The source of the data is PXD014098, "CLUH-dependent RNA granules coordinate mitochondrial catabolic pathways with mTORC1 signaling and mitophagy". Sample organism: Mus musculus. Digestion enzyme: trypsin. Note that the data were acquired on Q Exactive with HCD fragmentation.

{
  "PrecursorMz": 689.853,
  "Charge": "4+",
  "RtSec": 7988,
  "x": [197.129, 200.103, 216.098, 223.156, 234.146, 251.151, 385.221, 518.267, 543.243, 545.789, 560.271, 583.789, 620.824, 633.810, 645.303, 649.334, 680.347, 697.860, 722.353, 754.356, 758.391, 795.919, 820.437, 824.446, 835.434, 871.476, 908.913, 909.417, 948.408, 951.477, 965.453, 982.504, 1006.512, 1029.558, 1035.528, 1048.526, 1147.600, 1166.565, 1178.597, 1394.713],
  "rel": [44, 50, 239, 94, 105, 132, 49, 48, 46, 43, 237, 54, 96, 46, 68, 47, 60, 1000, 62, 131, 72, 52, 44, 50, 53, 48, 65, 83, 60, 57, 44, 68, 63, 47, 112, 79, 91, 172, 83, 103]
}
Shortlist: {"SQVSIRYNSMPVPGPNGTILMETHK": 0.90}
Modifications: none; Elemental formula: C119H194N34O37S2; Intensity explained: 54%; Cleavages seen: 10 of 24; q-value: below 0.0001; Protein match: High affinity copper uptake protein 1 (Slc31a1, Q8K211); Measured neutral mass: 2755.383 Da; Residues the ladder does not order: S1-Q2, V3-S9, P11-V12, P15-T18, M21-E22, T23-K25
Explained peaks: 385.221 -> y3 +THK | 645.303 -> y5 +ME | 758.391 -> y6 +L | 871.476 -> y7 +I | 620.824 -> y11 2+ | 649.334 -> y12 2+ +G | 1394.713 -> y13 +P | 697.860 -> y13 2+ | 795.919 -> y15 2+ +PV | 216.098 -> b2 +SQ | 1035.528 -> b9 | 518.267 -> b9 2+ | 1166.565 -> b10 +M | 583.789 -> b10 2+ | 197.129 -> int(PV)